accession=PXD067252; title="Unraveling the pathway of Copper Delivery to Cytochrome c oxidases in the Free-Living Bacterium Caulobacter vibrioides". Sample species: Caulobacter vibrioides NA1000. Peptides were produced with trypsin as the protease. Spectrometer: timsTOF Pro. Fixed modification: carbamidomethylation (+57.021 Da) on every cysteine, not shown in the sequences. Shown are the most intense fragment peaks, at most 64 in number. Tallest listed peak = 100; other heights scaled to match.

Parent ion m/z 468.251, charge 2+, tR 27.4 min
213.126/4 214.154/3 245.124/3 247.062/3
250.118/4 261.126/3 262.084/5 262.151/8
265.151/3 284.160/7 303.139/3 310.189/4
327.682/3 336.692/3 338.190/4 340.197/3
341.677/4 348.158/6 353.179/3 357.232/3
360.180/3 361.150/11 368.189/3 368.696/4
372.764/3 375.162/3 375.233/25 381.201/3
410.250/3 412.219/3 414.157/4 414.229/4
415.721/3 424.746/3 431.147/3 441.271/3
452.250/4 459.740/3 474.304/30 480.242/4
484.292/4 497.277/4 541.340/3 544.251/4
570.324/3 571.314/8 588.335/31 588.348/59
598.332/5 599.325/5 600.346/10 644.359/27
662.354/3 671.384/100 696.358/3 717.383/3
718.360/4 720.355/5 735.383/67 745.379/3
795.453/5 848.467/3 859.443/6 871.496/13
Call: SLM(ox)NVLSR
Confidence: 99%
Could also be: nothing close
Modified residues: oxidation on M3
Cleavages seen: 6 of 7
Protein match: 2-oxoglutarate dehydrogenase E1 component (sucA, A0A0H3C4B5)
Protein positions: 908-915
Neutral mass: 934.487 Da
What each peak is:
213.126/4(?) 214.154/3(?) 245.124/3(y(2)-NH3) 247.062/3(?)
250.118/4(?) 261.126/3(?) 262.084/5(?) 262.151/8(y(2))
265.151/3(?) 284.160/7(b(3)-CH4SO) 303.139/3(?) 310.189/4(?)
327.682/3(?) 336.692/3(?) 338.190/4(?) 340.197/3(?)
341.677/4(?) 348.158/6(b(3)) 353.179/3(?) 357.232/3(?)
360.180/3(?) 361.150/11(?) 368.189/3(?) 368.696/4(?)
372.764/3(?) 375.162/3(?) 375.233/25(y(3)) 381.201/3(?)
410.250/3(?) 412.219/3(?) 414.157/4(?) 414.229/4(?)
415.721/3(?) 424.746/3(?) 431.147/3(?) 441.271/3(?)
452.250/4(?) 459.740/3(parent-NH3^2+) 474.304/30(y(4)) 480.242/4(?)
484.292/4(?) 497.277/4(?) 541.340/3(?) 544.251/4(?)
570.324/3(?) 571.314/8(y(5)-NH3) 588.335/31(?) 588.348/59(y(5))
598.332/5(?) 599.325/5(?) 600.346/10(?) 644.359/27(?)
662.354/3(?) 671.384/100(y(6)-CH4SO) 696.358/3(?) 717.383/3(?)
718.360/4(y(6)-NH3) 720.355/5(?) 735.383/67(y(6)) 745.379/3(?)
795.453/5(?) 848.467/3(y(7)) 859.443/6(?) 871.496/13(?)